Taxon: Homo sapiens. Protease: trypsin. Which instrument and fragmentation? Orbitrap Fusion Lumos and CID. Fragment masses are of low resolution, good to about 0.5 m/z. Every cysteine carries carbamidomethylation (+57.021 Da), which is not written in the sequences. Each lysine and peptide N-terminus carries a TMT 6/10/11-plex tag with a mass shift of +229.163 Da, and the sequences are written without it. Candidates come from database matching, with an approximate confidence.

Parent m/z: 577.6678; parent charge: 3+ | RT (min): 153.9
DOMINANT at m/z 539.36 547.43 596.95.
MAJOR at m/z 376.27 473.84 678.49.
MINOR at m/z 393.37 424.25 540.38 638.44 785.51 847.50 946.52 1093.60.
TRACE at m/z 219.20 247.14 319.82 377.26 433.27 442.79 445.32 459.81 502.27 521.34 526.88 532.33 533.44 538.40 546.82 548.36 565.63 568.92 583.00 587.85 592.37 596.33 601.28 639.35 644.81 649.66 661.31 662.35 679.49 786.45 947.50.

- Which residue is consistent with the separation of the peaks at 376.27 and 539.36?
  The gap equals 163.09 and corresponds to tyrosine (Y), which has a residue mass of 163.06.

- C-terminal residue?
  Lysine (K).

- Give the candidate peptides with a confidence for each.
  SQFSPAVFVYK - very strong, 99%

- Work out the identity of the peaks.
  376.27 y_1 | 377.26 y_1 M+1 | 393.37 y_4^2 | 424.25 b_6^2 | 445.32 b_2 | 473.84 b_7^2 | 526.88 y_7^2 | 538.40 b_8-H2O^2 | 539.36 y_2 | 540.38 y_2 M+1 | 547.43 b_8^2 | 592.37 b_3 | 596.95 b_9^2 | 638.44 y_3 | 639.35 y_3 M+1 | 661.31 b_4-H2O | 662.35 b_4-H2O M+1 | 678.49 b_10^2 | 785.51 y_4 | 786.45 y_4 M+1 | 847.50 b_6 | 946.52 b_7 | 947.50 b_7 M+1 | 1093.60 b_8

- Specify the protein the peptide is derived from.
  Butyrophilin subfamily 2 member A1 (BTN2A1, Q7KYR7), residues 69 to 79 (shared; other genes: 2).